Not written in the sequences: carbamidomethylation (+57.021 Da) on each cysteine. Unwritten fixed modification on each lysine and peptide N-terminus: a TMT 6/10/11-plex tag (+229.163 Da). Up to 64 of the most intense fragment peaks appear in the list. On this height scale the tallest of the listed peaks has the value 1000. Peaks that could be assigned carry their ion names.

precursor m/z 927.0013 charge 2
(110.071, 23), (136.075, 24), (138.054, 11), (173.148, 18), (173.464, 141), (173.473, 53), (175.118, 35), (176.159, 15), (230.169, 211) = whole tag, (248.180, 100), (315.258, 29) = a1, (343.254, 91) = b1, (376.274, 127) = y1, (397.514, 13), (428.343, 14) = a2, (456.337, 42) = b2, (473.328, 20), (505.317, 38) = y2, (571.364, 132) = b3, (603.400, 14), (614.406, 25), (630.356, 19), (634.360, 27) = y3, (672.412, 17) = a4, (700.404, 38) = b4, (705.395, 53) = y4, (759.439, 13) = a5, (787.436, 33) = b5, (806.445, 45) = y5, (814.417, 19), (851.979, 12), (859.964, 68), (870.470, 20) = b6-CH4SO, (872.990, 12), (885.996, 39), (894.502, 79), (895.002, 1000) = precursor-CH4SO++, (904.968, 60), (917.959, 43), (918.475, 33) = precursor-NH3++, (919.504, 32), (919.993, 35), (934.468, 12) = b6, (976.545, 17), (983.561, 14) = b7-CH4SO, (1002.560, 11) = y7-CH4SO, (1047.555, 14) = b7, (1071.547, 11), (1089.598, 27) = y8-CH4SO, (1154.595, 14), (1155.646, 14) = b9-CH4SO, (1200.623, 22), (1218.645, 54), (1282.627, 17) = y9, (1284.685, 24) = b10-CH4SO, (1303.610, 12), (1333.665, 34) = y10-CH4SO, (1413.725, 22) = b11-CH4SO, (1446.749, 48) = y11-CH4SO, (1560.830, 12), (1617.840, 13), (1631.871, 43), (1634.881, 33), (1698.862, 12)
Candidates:
- LIDESM(ox)LTAEEK - confident
Elemental formula: C74[13C]8H139N15[15N]2O28S; Error: -1.3 ppm; Intensity explained: 66%; Cleavages seen: 11 of 11; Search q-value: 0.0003; Protein match: Probable Xaa-Pro aminopeptidase P (CTHT_0022480, G0S4E0); Observed mass: 1851.988 Da

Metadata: The sample was obtained from Thermochaetoides thermophila. Experimental condition: strain: CGMCC 3.17990; material: mycelium; medium: CCM medium; time: 3 days growth; temperature: 30, 50 and 55 °C mixed in one TMT set; fraction: 7. Enzyme used for proteolysis: trypsin. MS2 spectra: HCD, acquired on Q Exactive Plus.